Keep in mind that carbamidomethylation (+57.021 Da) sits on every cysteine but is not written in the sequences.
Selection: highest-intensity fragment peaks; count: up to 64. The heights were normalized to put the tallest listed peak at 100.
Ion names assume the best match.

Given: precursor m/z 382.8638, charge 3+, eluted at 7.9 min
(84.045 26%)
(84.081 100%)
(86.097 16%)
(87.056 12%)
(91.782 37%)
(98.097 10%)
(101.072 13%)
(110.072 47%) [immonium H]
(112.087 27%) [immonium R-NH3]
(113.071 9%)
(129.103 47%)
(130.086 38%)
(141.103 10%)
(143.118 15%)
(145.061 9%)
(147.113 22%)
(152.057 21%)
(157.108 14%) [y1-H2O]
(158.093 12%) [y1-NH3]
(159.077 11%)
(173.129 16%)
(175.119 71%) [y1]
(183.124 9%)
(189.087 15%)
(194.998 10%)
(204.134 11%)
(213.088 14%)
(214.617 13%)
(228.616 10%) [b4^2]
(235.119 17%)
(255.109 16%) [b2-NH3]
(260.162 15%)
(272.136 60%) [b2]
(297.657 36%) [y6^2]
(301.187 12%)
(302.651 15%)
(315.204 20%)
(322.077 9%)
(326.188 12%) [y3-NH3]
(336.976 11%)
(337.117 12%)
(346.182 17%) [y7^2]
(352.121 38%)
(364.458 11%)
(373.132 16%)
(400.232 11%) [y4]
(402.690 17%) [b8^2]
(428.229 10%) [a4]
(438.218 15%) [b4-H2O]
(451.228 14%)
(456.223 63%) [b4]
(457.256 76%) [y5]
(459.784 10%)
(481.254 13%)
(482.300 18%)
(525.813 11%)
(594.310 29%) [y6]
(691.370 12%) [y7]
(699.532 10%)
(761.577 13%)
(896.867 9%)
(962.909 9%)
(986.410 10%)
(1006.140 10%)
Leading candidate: RDPSPHGGPAR - 99%
Mods: none; Formula: C47H75N19O15; Mass error: +0.5 ppm; Share of listed intensity explained: 41%; Bonds covered: 7 of 10; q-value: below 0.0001; Protein match: Monocarboxylate transporter 3 (Slc16a8, O35308); Residues: 204-214; Measured neutral mass: 1145.570 Da; Order not shown by the fragments: R1-D2, P3-S4, P9-A10

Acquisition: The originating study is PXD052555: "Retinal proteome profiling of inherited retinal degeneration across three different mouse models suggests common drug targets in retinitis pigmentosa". Origin (species): Mus musculus. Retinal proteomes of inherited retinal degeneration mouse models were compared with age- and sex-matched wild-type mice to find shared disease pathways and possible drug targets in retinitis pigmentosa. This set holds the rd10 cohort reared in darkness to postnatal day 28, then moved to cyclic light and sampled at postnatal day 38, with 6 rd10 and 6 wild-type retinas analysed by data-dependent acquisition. Sample details: material: retina; genotype: wild type; health: healthy; time: postnatal day 38; setting: dark rearing to postnatal day 28, then cyclic light rearing for 9 days; sex: female. Enzymatic digestion was performed using trypsin. MS instrument: Q Exactive | fragmentation: HCD.